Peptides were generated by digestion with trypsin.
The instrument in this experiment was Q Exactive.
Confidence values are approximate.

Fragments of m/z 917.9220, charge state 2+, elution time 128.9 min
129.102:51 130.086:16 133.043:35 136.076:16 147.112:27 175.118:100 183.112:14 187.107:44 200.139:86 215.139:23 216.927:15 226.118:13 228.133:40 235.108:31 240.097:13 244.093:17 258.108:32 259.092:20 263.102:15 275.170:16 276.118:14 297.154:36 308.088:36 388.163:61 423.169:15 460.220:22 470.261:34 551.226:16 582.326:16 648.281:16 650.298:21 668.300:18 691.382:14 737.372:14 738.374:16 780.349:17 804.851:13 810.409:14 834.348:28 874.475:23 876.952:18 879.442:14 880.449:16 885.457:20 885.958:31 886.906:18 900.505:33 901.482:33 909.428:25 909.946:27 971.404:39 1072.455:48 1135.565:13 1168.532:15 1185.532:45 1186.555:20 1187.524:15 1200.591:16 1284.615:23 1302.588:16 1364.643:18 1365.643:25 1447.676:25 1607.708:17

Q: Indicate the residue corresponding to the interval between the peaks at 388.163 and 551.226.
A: gap=163.063; residue=tyrosine (Y); residue mass=163.063

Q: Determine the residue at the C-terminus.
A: Residue: glutamate (E).

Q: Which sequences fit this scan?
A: NLC[+57.0215]YVITHGEDKEQE
Probability: 99%

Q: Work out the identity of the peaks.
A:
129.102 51 ?
130.086 16 ?
133.043 35 immonium C(cam)
136.076 16 immonium Y
147.112 27 ?
175.118 100 ?
183.112 14 ?
187.107 44 ?
200.139 86 a2
215.139 23 ?
216.927 15 ?
226.118 13 ?
228.133 40 b2
235.108 31 ?
240.097 13 ?
244.093 17 ?
258.108 32 y2-H2O
259.092 20 y2-NH3
263.102 15 ?
275.170 16 ?
276.118 14 y2
297.154 36 ?
308.088 36 ?
388.163 61 b3
423.169 15 int(C[+57.0215]YV)
460.220 22 ?
470.261 34 ?
551.226 16 b4
582.326 16 ?
648.281 16 y5
650.298 21 b5
668.300 18 ?
691.382 14 ?
737.372 14 ?
738.374 16 ?
780.349 17 b13²⁺
804.851 13 ?
810.409 14 ?
834.348 28 y7
874.475 23 ?
876.952 18 ?
879.442 14 ?
880.449 16 ?
885.457 20 ?
885.958 31 ?
886.906 18 ?
900.505 33 ?
901.482 33 ?
909.428 25 ?
909.946 27 ?
971.404 39 y8
1072.455 48 y9
1135.565 13 ?
1168.532 15 y10-NH3
1185.532 45 y10
1186.555 20 ?
1187.524 15 ?
1200.591 16 ?
1284.615 23 y11
1302.588 16 b11
1364.643 18 ?
1365.643 25 ?
1447.676 25 y12
1607.708 17 y13

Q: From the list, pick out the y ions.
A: y2, y5, y7, y8, y9, y10, y11, y12 and y13.

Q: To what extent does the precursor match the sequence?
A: The calculated m/z is 917.9174, so the error is +5.0 ppm.

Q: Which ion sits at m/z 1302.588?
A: That peak, m/z 1302.588, is b11: the first 11 residues (NLCYVITHGED), charge 1+.